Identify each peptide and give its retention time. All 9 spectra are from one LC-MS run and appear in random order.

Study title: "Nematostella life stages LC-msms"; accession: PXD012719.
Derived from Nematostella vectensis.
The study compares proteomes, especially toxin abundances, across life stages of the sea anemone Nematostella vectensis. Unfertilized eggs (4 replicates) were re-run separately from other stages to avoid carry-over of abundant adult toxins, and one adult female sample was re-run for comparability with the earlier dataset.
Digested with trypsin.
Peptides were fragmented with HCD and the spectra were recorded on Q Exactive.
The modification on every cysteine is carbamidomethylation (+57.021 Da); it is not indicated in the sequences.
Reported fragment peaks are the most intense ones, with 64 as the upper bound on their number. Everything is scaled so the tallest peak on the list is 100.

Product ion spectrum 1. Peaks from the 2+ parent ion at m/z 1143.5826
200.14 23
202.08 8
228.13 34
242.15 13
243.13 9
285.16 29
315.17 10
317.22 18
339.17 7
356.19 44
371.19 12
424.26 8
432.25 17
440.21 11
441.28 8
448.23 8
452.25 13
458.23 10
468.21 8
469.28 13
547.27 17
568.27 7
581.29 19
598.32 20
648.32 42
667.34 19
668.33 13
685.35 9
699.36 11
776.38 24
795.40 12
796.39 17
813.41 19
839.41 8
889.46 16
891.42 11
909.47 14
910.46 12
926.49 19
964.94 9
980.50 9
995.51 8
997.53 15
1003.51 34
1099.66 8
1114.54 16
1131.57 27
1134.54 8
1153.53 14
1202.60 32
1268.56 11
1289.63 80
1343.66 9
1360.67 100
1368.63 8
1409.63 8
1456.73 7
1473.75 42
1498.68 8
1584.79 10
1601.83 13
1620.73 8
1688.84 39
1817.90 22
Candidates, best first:
1. NIGALESQIASAQNLQTDDGLK 0.99
Marked peaks: 317.22 y3, 432.25 y4, 547.27 y5, 648.32 y6, 776.38 y7, 889.46 y8, 1003.51 y9, 1131.57 y10, 1202.60 y11, 1289.63 y12, 1360.67 y13, 1473.75 y14, 1601.83 y15, 1688.84 y16, 1817.90 y17, 228.13 b2, 285.16 b3, 356.19 b4, 469.28 b5, 598.32 b6, 685.35 b7, 813.41 b8, 926.49 b9, 997.53 b10, 1114.54 y10-NH3, 1343.66 y13-NH3, 1456.73 y14-NH3, 1584.79 y15-NH3, 339.17 b4-NH3, 452.25 b5-NH3, 581.29 b6-NH3, 667.34 b7-H2O, 795.40 b8-H2O, 796.39 b8-NH3, 909.47 b9-NH3, 980.50 b10-NH3, 200.14 a2, 441.28 a5, 242.15 int. QI, 243.13 int. LE, 371.19 int. GALE, 458.23 int. LESQ
Retention time: 102.6 min

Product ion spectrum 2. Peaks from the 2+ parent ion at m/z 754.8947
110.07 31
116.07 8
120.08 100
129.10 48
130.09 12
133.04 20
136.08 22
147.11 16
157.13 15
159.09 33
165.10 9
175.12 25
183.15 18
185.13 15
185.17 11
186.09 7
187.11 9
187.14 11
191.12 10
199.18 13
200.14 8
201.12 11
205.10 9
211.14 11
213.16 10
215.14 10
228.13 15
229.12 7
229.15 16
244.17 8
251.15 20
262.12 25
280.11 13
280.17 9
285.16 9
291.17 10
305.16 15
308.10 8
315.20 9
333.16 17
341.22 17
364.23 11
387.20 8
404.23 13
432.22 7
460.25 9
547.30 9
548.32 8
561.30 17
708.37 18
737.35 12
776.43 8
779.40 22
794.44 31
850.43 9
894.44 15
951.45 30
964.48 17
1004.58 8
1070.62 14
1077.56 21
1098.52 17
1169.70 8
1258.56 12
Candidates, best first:
1. FGGAVLNLSDLMSGK 0.99
Marked peaks: 147.11 y1, 291.17 y3, 737.35 y7, 850.43 y8, 964.48 y9, 1077.56 y10, 205.10 b2, 262.12 b3, 333.16 b4, 432.22 b5, 129.10 y1-H2O, 130.09 y1-NH3, 187.11 y2-NH3, 305.16 a4, 404.23 a5, 186.09 int. GGA, 228.13 int. GAV, 285.16 int. GGAV, 341.22 int. LNL, 120.08 immonium F
Retention time: 120.4 min

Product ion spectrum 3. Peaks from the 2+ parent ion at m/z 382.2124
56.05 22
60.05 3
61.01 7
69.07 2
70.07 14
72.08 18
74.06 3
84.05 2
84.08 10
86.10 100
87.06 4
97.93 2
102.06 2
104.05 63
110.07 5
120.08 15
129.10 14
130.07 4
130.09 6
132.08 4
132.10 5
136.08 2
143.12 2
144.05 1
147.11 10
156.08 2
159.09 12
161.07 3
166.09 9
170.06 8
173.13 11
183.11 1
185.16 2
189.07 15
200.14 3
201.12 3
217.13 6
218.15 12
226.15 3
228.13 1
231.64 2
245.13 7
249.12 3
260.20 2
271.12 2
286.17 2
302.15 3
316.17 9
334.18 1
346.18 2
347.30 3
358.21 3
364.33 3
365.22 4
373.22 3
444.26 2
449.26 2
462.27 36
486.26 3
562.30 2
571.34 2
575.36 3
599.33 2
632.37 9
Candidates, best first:
1. MGIPFAK 0.99
Marked peaks: 147.11 y1, 218.15 y2, 365.22 y3, 462.27 y4, 231.64 y4++, 575.36 y5, 632.37 y6, 189.07 b2, 302.15 b3, 129.10 y1-H2O, 130.09 y1-NH3, 200.14 y2-H2O, 201.12 y2-NH3, 444.26 y4-H2O, 161.07 a2, 217.13 int. PF-CO, 245.13 int. PF, 316.17 int. PFA, 358.21 int. IPF, 70.07 immonium P, 84.08 immonium K-NH3, 86.10 immonium L/I, 104.05 immonium M, 120.08 immonium F
Retention time: 71.1 min

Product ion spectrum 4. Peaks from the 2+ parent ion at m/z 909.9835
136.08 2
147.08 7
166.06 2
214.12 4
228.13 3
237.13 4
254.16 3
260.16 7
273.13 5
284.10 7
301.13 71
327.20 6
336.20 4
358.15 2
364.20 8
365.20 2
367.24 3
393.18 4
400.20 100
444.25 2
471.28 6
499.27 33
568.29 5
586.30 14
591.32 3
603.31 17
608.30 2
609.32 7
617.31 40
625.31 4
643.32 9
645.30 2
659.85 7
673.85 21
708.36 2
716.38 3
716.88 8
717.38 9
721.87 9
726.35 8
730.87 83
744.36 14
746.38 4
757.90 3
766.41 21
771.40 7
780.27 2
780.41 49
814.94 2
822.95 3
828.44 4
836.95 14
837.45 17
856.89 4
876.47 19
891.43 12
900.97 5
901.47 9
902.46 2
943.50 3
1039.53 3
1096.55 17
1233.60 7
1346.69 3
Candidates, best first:
1. RPIHVASDYGHLNVIQ 0.99
Marked peaks: 147.08 y1, 260.16 y2, 943.50 y8, 254.16 b2, 367.24 b3, 876.47 b8, 1039.53 b9, 1096.55 b10, 1233.60 b11, 617.31 b11++, 1346.69 b12, 673.85 b12++, 730.87 b13++, 780.41 b14++, 836.95 b15++, 237.13 b2-NH3, 608.30 b11-H2O++, 721.87 b13-H2O++, 771.40 b14-H2O++, 828.44 b15-NH3++, 900.97 prec-H2O++, 901.47 prec-NH3++, 214.12 int. NV, 228.13 int. LN, 327.20 int. LNV, 358.15 int. YGH, 136.08 immonium Y, 837.45 b15++ 13C
Retention time: 62.8 min

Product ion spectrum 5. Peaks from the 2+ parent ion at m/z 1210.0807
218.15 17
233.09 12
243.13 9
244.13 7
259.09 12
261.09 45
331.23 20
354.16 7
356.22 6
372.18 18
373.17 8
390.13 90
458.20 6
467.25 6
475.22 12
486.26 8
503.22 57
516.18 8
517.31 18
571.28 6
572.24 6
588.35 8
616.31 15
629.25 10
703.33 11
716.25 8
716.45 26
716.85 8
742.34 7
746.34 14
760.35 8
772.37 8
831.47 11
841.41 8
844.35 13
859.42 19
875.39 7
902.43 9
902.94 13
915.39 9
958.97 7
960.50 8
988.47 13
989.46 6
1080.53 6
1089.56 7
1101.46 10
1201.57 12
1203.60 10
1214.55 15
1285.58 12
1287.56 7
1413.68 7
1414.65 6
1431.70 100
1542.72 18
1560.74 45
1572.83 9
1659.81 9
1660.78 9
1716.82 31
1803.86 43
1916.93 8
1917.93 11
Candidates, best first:
1. MEELLSGVEPMNEEDKAWLAK 0.99
Marked peaks: 218.15 y2, 331.23 y3, 517.31 y4, 588.35 y5, 716.45 y6, 831.47 y7, 960.50 y8, 1089.56 y9, 1203.60 y10, 1431.70 y12, 1560.74 y13, 1659.81 y14, 1716.82 y15, 1803.86 y16, 902.43 y16++, 1916.93 y17, 958.97 y17++, 261.09 b2, 390.13 b3, 503.22 b4, 616.31 b5, 703.33 b6, 760.35 b7, 859.42 b8, 988.47 b9, 1413.68 y12-H2O, 1414.65 y12-NH3, 1542.72 y13-H2O, 772.37 y13-NH3++, 742.34 b7-H2O, 841.41 b8-H2O, 233.09 a2, 475.22 a4, 1201.57 prec-NH3++, 243.13 int. EL, 244.13 int. DK, 259.09 int. EE, 354.16 int. EEL-H2O, 356.22 int. ELL, 372.18 int. EEL, 373.17 int. EDK, 716.25 int. PMNEED, 902.94 y16++ 13C, 1917.93 y17 13C
Retention time: 103.2 min

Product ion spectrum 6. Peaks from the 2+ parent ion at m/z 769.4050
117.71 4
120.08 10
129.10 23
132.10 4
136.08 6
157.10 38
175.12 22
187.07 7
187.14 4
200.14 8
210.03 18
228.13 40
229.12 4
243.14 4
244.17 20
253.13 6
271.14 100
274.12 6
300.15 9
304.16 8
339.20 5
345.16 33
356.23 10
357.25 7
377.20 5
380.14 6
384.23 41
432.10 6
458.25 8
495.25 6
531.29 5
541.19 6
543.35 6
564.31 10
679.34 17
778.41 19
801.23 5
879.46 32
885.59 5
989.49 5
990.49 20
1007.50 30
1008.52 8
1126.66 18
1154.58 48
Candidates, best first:
1. (carb)-LNLFQTVDLFER 0.90
Marked peaks: 175.12 y1, 304.16 y2, 564.31 y4, 679.34 y5, 778.41 y6, 879.46 y7, 1154.58 y9, 157.10 b1, 271.14 b2, 384.23 b3, 531.29 b4, 990.49 y8-NH3, 253.13 b2-H2O, 129.10 a1, 243.14 a2, 356.23 a3, 200.14 int. NL-CO, 228.13 int. NL, 229.12 int. DL, 120.08 immonium F
Retention time: 165.2 min

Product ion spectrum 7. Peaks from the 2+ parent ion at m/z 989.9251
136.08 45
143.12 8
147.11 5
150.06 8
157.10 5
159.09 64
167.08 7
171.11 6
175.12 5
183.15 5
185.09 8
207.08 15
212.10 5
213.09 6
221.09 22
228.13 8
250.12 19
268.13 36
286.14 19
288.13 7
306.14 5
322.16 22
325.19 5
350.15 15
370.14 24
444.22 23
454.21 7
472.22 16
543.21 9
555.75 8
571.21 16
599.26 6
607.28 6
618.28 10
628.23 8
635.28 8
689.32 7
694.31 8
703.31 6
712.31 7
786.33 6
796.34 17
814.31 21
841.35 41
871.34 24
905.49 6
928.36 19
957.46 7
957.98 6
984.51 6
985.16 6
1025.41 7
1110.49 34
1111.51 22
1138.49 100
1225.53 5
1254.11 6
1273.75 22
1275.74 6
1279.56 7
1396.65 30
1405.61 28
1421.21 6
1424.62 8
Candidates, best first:
1. MGNMHGWGGPLPSTWYGM 0.99
Marked peaks: 150.06 y1, 207.08 y2, 370.14 y3, 841.35 y7, 571.21 b5, 628.23 b6, 814.31 b7, 871.34 b8, 928.36 b9, 1025.41 b10, 1138.49 b11, 618.28 b12++, 712.31 b14++, 1405.61 b14-H2O, 703.31 b14-H2O++, 796.34 b15-H2O++, 543.21 a5, 1110.49 a11, 157.10 int. PS-CO, 167.08 int. PS-H2O, 185.09 int. PS, 212.10 int. GGP, 221.09 int. YG, 268.13 int. PST-H2O, 286.14 int. PST, 288.13 int. TW, 322.16 int. WY-CO, 325.19 int. GGPL, 350.15 int. WY, 472.22 int. PSTW, 635.28 int. PSTWY, 136.08 immonium Y, 159.09 immonium W
Retention time: 120.2 min

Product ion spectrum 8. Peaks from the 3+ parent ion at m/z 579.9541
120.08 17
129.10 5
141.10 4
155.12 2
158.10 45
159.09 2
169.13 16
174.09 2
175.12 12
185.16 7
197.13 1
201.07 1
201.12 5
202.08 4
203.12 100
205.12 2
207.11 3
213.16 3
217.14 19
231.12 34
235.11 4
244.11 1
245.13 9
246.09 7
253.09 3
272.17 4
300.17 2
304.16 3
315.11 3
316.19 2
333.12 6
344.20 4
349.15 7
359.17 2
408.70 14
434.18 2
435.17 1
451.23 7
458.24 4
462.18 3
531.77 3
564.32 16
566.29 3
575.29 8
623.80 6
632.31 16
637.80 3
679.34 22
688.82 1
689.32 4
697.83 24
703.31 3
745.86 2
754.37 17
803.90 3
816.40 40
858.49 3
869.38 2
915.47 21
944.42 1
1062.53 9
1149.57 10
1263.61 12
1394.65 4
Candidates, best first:
1. MVIMNSFVHDIFER 0.99
Marked peaks: 175.12 y1, 304.16 y2, 451.23 y3, 564.32 y4, 679.34 y5, 816.40 y6, 408.70 y6++, 915.47 y7, 458.24 y7++, 1062.53 y8, 531.77 y8++, 1149.57 y9, 575.29 y9++, 1263.61 y10, 632.31 y10++, 1394.65 y11, 697.83 y11++, 754.37 y12++, 803.90 y13++, 231.12 b2, 344.20 b3, 566.29 y9-H2O++, 623.80 y10-NH3++, 688.82 y11-H2O++, 689.32 y11-NH3++, 745.86 y12-NH3++, 203.12 a2, 174.09 int. NS-CO, 185.16 int. VI-CO, 202.08 int. NS, 207.11 int. SF-CO, 213.16 int. VI, 217.14 int. IM-CO, 235.11 int. SF, 245.13 int. IM, 246.09 int. MN, 253.09 int. HD, 315.11 int. MNS-H2O, 333.12 int. MNS, 349.15 int. NSF, 359.17 int. IMN, 120.08 immonium F
Retention time: 114.3 min

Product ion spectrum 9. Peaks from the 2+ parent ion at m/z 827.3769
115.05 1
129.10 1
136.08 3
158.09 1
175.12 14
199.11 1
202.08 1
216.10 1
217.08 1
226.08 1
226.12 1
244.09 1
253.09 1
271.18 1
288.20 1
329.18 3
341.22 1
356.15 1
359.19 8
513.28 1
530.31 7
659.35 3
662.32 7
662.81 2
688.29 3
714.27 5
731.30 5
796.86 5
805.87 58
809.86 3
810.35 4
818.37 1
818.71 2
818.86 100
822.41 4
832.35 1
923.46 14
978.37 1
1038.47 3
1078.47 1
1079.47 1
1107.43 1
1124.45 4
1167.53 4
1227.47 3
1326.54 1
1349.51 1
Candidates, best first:
1. (carb)-ASEREDTYENQIR 0.90
Marked peaks: 175.12 y1, 288.20 y2, 530.31 y4, 659.35 y5, 822.41 y6, 923.46 y7, 1038.47 y8, 1167.53 y9, 662.32 y10++, 115.05 b1, 202.08 b2, 731.30 b6, 832.35 b7, 1124.45 b9, 158.09 y1-NH3, 271.18 y2-NH3, 513.28 y4-NH3, 714.27 b6-NH3, 978.37 b8-NH3, 1107.43 b9-NH3, 1349.51 b11-NH3, 818.37 prec-H2O++, 818.86 prec-NH3++, 216.10 int. EN-CO, 217.08 int. SE, 226.08 int. EN-H2O, 244.09 int. EN, 136.08 immonium Y
Retention time: 54.8 min